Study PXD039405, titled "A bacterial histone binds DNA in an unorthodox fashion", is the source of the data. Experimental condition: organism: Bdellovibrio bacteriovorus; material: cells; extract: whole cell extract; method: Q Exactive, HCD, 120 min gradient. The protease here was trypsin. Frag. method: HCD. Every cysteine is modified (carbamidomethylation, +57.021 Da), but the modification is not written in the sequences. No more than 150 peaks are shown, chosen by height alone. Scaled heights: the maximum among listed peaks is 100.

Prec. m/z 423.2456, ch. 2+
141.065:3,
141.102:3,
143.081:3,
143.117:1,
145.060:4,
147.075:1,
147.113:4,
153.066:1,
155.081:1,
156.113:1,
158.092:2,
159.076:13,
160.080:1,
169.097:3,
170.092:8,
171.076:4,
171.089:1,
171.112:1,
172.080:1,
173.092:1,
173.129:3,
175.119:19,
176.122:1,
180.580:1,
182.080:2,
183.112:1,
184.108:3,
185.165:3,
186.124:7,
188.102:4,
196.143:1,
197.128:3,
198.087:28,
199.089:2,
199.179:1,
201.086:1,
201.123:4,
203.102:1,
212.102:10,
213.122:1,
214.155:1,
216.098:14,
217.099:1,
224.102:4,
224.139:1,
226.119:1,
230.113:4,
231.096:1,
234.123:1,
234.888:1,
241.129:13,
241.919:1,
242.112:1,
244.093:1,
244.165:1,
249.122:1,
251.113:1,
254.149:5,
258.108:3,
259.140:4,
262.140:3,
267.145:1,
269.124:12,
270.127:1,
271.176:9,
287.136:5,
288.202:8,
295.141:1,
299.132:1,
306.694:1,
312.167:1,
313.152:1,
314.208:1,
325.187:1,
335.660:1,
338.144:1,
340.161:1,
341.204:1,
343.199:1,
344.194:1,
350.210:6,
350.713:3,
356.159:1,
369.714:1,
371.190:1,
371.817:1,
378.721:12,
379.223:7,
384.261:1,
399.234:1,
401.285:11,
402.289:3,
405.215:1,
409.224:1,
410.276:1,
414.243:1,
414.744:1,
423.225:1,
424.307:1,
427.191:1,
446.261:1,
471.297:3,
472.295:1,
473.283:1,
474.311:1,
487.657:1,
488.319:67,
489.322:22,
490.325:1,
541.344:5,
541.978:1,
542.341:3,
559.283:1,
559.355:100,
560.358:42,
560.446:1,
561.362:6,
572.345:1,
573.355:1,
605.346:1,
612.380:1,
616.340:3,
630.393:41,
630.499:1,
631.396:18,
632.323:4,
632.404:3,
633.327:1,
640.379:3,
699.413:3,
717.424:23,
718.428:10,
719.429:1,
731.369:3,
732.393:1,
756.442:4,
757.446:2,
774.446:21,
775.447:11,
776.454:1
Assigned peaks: 141.07 internal SA-H2O; 143.08 internal AA; 145.06 internal GS; 158.09 y1-NH3; 159.08 internal SA; 160.08 internal SA 13C; 173.13 internal SL-CO; 175.12 y1; 176.12 y1 13C; 183.11 internal SL-H2O; 188.10 a3; 198.09 b3-H2O; 199.09 b3-H2O 13C; 201.12 internal SL; 212.10 internal SAA-H2O; 216.10 b3; 217.10 b3 13C; 230.11 internal SAA; 259.14 a4; 269.12 b4-H2O; 270.13 b4-H2O 13C; 271.18 y2-NH3; 287.14 b4; 288.20 y2; 306.69 y6-H2O²⁺; 314.21 internal SLI; 340.16 b5-H2O; 343.20 internal AASL; 350.21 y7-H2O²⁺; 350.71 y7-H2O²⁺ 13C; 378.72 y8-H2O²⁺; 379.22 y8-H2O²⁺ 13C; 384.26 y3-NH3; 401.29 y3; 402.29 y3 13C; 414.24 prec-H2O²⁺; 414.74 prec-H2O²⁺ 13C; 427.19 b6-H2O; 488.32 y4; 489.32 y4 13C; 490.33 y4 13C2; 541.34 y5-H2O; 559.36 y5; 560.36 y5 13C; 561.36 y5 13C2; 612.38 y6-H2O; 630.39 y6; 631.40 y6 13C; 632.40 y6 13C2; 699.41 y7-H2O; 717.42 y7; 718.43 y7 13C; 719.43 y7 13C2; 756.44 y8-H2O; 757.45 y8-H2O 13C; 774.45 y8; 775.45 y8 13C; 776.45 y8 13C2
Best candidate: AGSAASLIR
Chance of being right: 99%
Alternative assignments: none
Mods: none
Monoisotopic mass: 844.4767 Da
Mass error: -0.0 ppm
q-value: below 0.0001
Observed mass: 844.477 Da
Residues whose order the peaks leave open: none